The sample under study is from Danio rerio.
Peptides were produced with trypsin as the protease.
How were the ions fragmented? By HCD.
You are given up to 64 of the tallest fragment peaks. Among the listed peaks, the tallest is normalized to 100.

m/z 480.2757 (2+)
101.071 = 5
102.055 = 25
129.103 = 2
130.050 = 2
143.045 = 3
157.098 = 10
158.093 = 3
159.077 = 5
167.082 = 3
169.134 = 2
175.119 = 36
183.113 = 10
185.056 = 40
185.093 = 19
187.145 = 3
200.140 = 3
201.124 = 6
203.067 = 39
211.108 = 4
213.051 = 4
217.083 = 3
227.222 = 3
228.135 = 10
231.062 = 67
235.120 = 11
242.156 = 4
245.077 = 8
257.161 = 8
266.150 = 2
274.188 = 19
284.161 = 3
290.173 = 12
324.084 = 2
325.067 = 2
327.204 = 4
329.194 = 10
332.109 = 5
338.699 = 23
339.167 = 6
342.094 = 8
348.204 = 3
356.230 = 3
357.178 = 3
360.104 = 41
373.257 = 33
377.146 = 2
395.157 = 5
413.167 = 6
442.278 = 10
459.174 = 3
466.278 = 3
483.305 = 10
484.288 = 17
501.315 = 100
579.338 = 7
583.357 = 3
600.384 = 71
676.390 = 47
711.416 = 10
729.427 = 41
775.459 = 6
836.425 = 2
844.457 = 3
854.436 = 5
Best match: SPVPHLPGR (secure)
Mods: none
Calculated monoisotopic mass: 958.5348 Da
Cleavages seen: 6 of 8
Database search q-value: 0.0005
Source protein: Eukaryotic translation initiation factor 4E transporter isoform X1 (eif4enif1, A0AC58JRD3)
Protein's organism: Danio rerio
Precursor neutral mass: 958.537 Da
Peak identities: 175.119 y_1 | 329.194 y_3 | 442.278 y_4 | 579.338 y_5 | 290.173 y_5++ | 676.390 y_6 | 338.699 y_6++ | 775.459 y_7 | 185.093 b_2 | 284.161 b_3 | 158.093 y_1-NH3 | 167.082 b_2-H2O | 266.150 b_3-H2O | 157.098 a_2 | 348.204 internal PHL
Probable co-eluting peptide: DDEVQVVR, 2+, precursor 480.24. Ions: 231.062 b_2 | 274.188 y_2 | 360.104 b_3 | 373.257 y_3 | 459.174 b_4 | 501.315 y_4 | 600.384 y_5 | 729.427 y_6 | 844.457 y_7